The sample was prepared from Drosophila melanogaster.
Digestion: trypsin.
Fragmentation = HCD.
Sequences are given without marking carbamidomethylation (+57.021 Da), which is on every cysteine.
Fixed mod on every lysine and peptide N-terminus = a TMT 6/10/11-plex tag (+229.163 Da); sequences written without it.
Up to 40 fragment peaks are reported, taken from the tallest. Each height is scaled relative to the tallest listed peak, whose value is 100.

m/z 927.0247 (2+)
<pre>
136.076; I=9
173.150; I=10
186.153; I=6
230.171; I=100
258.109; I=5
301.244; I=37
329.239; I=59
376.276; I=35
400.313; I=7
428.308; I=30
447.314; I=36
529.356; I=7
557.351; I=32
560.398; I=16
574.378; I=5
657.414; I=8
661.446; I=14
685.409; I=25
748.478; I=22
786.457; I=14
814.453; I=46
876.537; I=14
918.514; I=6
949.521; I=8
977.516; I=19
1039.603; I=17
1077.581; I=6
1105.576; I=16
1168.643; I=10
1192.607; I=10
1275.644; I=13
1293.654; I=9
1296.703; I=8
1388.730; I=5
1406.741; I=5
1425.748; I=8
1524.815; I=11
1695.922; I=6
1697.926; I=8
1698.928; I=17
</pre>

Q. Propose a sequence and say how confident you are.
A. VVEQEYQSTIAK
Posterior probability: 0.99

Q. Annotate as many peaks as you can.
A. y1+ (376.276) | y2+ (447.314) | y3+ (560.398) | y4+ (661.446) | y5+ (748.478) | y6+ (876.537) | y7+ (1039.603) | y8+ (1168.643) | y9+ (1296.703) | y10+ (1425.748) | y11+ (1524.815) | b1+ (329.239) | b2+ (428.308) | b3+ (557.351) | b4+ (685.409) | b5+ (814.453) | b6+ (977.516) | b7+ (1105.576) | b8+ (1192.607) | b9+ (1293.654) | b10+ (1406.741) | b9-H2O+ (1275.644) | b10-H2O+ (1388.730) | a1+ (301.244) | a2+ (400.313) | a3+ (529.356) | a4+ (657.414) | a5+ (786.457) | a6+ (949.521) | a7+ (1077.581) | precursor-NH3++ (918.514) | int(EQ) (258.109) | Y immonium (136.076) | whole tag (230.171)

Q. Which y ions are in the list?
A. y1, y2, y3, y4, y5, y6, y7, y8, y9, y10 and y11.

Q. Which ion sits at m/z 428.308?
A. m/z 428.308 is identified as b2+, representing the first 2 residues (VV), charge 1+.

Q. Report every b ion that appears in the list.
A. b1, b2, b3, b4, b5, b6, b7, b8, b9 and b10.

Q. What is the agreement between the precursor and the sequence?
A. Theoretical m/z = 927.0247, thus error = 0.0 ppm.